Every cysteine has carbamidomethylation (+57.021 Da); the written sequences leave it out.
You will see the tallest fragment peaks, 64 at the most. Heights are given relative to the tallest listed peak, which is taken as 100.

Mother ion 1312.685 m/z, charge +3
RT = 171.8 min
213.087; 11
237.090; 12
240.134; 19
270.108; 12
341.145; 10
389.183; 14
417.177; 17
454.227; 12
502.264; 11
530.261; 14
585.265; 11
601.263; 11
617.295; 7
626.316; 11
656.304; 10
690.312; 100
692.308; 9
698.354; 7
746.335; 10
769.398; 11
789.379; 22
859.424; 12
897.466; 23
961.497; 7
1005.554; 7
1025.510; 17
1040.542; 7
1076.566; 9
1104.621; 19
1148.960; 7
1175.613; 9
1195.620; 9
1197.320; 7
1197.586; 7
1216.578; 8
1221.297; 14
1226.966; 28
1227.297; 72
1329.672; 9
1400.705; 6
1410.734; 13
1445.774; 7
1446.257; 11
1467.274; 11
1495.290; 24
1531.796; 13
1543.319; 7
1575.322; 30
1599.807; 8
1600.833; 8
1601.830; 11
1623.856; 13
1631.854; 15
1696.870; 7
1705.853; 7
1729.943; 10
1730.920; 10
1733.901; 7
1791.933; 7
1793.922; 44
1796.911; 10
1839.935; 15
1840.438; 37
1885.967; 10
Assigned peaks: 237.090 = y2 +M[+15.9949]A, 690.312 = y6, 789.379 = y7 +V, 1025.510 = y9 +HV, 1195.620 = y11 +AV, 1599.807 = y14 +QYI, 1696.870 = y15 +P, 1793.922 = y16 +P, 897.466 = y16²⁺, 1040.542 = y19²⁺ +TGK, 1175.613 = y22²⁺ +AQA, 1410.734 = y26²⁺, 1467.274 = y27²⁺ +L, 1531.796 = y28²⁺ +E, 1575.322 = y29²⁺ +S, 1631.854 = y30²⁺ +L, 1733.901 = y32²⁺ +GF, 1839.935 = y34²⁺ +PD, 1226.966 = y34³⁺, 1623.856 = b31²⁺, 626.316 = y6-CH4SO, 1543.319 = y29-CH4SO²⁺, 240.134 = b3-H2O, 656.304 = b7-H2O, 213.087 = PD internal, 270.108 = PDG internal, 341.145 = PDQ internal, 389.183 = PQY internal, 417.177 = PDGF internal, 454.227 = PDQL internal, 502.264 = PQYI internal, 530.261 = PDGFL internal, 601.263 = PDQLM[+15.9949] internal, 617.295 = PDGFLS internal, 1227.297 = y34³⁺+i, 1840.438 = y34²⁺+i
Putative IDs:
  ASVPDGFLSELTQQLAQATGKPPQYIAVHVVPDQLM[+15.9949]A: 0.99
Molecular formula: C176H279N45O55S; Cleavages seen: 17 of 36; Protein match: Macrophage migration inhibitory factor (MIF, P14174); Location: 13-49

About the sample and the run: Organism: Homo sapiens. Sample details: run type: fraction series; material: cell lysate tryptic digest; method: 2D SCX-RP UHPLC-MS/MS, long gradients; fraction: SCX 50 mM salt step. Fragmentation | HCD.